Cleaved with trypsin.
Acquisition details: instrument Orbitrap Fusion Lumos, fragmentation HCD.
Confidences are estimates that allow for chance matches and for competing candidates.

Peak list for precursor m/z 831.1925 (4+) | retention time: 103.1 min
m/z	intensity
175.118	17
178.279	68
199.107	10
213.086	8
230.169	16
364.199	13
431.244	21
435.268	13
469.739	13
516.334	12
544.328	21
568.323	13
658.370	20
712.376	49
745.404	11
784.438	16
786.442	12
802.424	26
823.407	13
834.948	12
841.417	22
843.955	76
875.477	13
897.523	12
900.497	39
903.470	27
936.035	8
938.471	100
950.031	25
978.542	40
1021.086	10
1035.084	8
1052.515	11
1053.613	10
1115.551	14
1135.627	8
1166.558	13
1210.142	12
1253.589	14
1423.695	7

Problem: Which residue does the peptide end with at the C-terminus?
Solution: R, that is, arginine.

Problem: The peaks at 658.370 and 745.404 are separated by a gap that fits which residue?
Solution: Delta = 87.034; match: serine (S) (residue mass 87.032).

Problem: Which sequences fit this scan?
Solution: [TMT6plex]-SNINSGTPDVK[TMT6plex]DLVGLSNNPEGSFVFR
Reliability: firm, 99%

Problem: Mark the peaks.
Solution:
175.118: y1
199.107: int. TP
213.086: int. PD
230.169: whole tag
431.244: b2
469.739: y8++
516.334: a3
544.328: b3
568.323: y4
658.370: b4
712.376: y6
745.404: b5
784.438: int. PDVK[TMT6plex]D
786.442: b11++
802.424: b6
823.407: y7-H2O
834.948: b12-H2O++
841.417: y7
843.955: b12++
875.477: a7
897.523: int. PDVK[TMT6plex]DL
900.497: b13++
903.470: b7
938.471: y8
950.031: b14++
978.542: b15++
1035.084: b16++
1052.515: y9
1115.551: b9
1135.627: b18++
1166.558: y10
1210.142: y20++
1253.589: y11
1423.695: y13

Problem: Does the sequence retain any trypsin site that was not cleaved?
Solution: Total missed: 1 (after K11).

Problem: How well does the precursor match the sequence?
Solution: Calculated m/z 831.1924 implies an error of +0.1 ppm.